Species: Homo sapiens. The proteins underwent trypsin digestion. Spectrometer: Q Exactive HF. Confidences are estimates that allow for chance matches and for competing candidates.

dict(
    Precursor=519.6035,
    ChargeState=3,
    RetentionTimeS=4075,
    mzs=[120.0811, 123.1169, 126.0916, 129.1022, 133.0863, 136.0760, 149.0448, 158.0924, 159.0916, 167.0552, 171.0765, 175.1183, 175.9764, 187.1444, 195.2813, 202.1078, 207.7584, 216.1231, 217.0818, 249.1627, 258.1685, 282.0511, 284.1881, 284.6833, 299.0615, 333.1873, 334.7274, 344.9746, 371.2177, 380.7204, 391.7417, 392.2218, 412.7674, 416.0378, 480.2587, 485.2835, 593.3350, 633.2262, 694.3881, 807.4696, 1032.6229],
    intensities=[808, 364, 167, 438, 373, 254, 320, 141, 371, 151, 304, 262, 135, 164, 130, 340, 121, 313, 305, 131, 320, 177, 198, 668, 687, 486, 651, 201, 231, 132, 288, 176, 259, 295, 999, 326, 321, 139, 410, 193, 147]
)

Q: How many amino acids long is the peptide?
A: Residues: 13.

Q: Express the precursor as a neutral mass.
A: 1555.789 Da, the result of (m/z minus 1.00728) times 3.

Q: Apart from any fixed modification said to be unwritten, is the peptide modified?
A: No modifications to list.

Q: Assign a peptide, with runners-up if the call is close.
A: TDEEKFITIFGTR
How sure: 99%
Other candidates: none

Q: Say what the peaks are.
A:
y1	175.1183
y3	333.1873
y4	480.2587
y5	593.3350
y6	694.3881
y7	807.4696
b2	217.0818
y1-NH3	158.0924
F immonium	120.0811

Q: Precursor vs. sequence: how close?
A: Calculation gives m/z 519.6034, hence an error of +0.3 ppm.

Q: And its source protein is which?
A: Annexin A5 (ANXA5, P08758), residues 189 to 201.

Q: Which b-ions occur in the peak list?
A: b2.